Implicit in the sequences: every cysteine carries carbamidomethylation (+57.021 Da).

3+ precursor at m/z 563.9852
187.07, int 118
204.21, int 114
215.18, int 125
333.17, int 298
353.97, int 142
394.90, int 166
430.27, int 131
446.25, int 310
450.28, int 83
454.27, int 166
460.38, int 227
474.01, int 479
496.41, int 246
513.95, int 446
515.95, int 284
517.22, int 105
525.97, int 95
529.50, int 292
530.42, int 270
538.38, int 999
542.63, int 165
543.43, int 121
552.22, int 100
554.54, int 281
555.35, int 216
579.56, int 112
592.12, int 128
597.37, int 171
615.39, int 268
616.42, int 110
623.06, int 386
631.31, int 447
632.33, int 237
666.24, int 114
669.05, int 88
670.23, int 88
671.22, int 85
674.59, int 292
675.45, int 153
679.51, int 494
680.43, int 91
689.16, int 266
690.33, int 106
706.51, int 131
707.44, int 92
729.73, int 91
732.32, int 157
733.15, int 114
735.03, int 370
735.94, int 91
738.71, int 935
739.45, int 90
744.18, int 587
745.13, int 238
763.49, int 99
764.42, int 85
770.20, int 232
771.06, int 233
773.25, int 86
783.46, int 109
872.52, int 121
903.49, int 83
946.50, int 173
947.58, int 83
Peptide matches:
  TLVSTLPAYLNALEGK	near certain, 99%
Modified residues: none; Chemical formula: C77H128N18O24; Error: -0.7 ppm; Bonds covered: 10 of 15; Protein: Protein translocase subunit SecA (secA, A0ABT5UN56); Position in protein: 106-121; Protein's organism: Eubacterium limosum; Measured neutral mass: 1688.934 Da; Stretches of unproven order: T1-L2, S4-L6, P7-A8, G15-K16
Annotated peaks:
y2 +GK	204.21
y3 +E	333.17
y4 +L	446.25
y5 +A	517.22
y6 +N	631.31
y8^2 +YL	454.27
y10^2 +PA	538.38
y13^2 +STL	689.16
y14^2 +V	738.71
b2 +TL	215.18
b6	615.39
b8 +PA	783.46
b9 +Y	946.50
b9^2	474.01
b12^2 +LNA	623.06
b13^2 +L	679.51
b14^2 +E	744.18
b6-18	597.37
b14-18^2	735.03
y2-17 or a2	187.07
b6 13C	616.42
y6 13C	632.33
b9 13C	947.58

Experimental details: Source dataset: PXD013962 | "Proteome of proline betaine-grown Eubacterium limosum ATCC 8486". Sample species: Eubacterium limosum. Proteins were proteolysed with trypsin. For these measurements the instrument was Orbitrap Fusion. The fragment scans are low resolution (about ±0.5 m/z).